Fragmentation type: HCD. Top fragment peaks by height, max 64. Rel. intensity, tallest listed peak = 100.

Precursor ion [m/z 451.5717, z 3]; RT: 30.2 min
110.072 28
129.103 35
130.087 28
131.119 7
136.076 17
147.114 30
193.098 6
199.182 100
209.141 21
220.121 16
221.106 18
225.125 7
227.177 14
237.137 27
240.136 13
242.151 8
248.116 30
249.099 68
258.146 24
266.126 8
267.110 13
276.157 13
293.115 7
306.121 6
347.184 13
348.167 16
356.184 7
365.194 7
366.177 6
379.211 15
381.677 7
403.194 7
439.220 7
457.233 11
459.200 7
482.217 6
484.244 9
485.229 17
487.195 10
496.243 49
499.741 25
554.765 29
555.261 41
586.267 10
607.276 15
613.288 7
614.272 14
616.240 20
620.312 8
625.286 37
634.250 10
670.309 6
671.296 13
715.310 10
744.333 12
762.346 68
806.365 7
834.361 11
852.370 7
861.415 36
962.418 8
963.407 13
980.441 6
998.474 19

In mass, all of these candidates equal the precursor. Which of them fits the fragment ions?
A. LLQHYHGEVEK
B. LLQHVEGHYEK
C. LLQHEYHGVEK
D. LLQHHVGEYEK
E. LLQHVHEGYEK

LLQHVHEGYEK (E).

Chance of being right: 99%
Explained peaks:
* 147.114 = y1
* 276.157 = y2
* 439.220 = y3
* 496.243 = y4
* 625.286 = y5
* 762.346 = y6
* 381.677 = y6^2
* 861.415 = y7
* 998.474 = y8
* 499.741 = y8^2
* 620.312 = y10^2
* 227.177 = b2
* 129.103 = y1-H2O
* 130.087 = y1-NH3
* 258.146 = y2-H2O
* 607.276 = y5-H2O
* 744.333 = y6-H2O
* 554.765 = y9-H2O^2
* 555.261 = y9-NH3^2
* 199.182 = a2
* 209.141 = internal HV-CO
* 237.137 = internal HV
* 242.151 = internal LQ
* 249.099 = internal HE-H2O
* 266.126 = internal QH
* 267.110 = internal HE
* 293.115 = internal YE
* 348.167 = internal VHE-H2O
* 365.194 = internal QHV
* 366.177 = internal VHE
* 379.211 = internal LQH
* 487.195 = internal HEGY
* 110.072 = Imm-H
* 136.076 = Imm-Y